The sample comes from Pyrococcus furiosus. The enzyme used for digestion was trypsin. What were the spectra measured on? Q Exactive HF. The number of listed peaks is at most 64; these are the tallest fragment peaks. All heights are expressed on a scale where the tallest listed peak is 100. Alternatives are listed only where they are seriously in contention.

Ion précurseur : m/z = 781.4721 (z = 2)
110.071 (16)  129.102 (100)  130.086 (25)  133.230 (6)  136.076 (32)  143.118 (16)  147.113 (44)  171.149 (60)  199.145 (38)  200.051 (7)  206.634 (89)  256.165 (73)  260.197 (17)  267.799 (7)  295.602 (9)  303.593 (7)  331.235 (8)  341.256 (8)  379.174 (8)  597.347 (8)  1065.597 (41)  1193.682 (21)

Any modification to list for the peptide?
Nope.

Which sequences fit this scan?
VVGIKGSVSYLQALK
Estimated confidence: near certain, 99%

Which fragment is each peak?
y1-H2O (129.10); y1-NH3 (130.09); imm(Y) (136.08); y1 (147.11); a2 (171.15); b2 (199.15); b3 (256.17); y2 (260.20); y3 (331.24); y11^2 (597.35); y10 (1065.60); y11 (1193.68)